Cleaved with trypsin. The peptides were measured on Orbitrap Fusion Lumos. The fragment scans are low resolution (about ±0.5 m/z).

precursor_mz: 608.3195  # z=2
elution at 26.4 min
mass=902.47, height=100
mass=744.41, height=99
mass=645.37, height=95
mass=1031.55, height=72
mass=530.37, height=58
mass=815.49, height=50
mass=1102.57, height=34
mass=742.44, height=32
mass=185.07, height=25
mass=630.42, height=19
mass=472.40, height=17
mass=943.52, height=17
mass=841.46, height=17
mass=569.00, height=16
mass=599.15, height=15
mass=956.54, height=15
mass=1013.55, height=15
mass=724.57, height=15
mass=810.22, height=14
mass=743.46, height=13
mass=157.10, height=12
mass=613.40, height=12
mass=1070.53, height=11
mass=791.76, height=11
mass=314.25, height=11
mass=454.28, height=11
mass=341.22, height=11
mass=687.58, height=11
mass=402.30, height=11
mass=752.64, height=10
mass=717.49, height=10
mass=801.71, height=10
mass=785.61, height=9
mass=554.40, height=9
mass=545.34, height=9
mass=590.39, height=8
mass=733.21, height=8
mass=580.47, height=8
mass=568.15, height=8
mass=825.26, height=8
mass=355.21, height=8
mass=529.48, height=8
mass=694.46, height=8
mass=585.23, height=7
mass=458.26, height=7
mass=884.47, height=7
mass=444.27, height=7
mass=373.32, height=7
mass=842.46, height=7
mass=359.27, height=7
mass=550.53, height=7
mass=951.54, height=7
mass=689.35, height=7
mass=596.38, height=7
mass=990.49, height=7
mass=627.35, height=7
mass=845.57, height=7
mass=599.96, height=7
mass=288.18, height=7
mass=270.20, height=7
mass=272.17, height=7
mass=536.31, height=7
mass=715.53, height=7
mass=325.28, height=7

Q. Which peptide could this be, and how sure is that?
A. LAESAVDGAINR (confidence 0.99)

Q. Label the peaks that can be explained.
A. y1-H2O or a2 157.10, b2 185.07, y2-NH3 272.17, b3 314.25, a4 373.32, y3 402.30, a5 444.27, b5-H2O 454.28, b5 472.40, y5 530.37, y6-H2O 627.35, y6 645.37, y7 744.41, y8 815.49, y9-H2O 884.47, y9 902.47, y10-H2O or a11 1013.55, y10 1031.55, y11 1102.57

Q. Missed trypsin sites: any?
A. Zero.

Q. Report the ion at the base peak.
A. m/z 902.47 is y9: the last 9 residues (SAVDGAINR), charge 1+.

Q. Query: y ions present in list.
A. y3, y5, y6, y7, y8, y9, y10 and y11.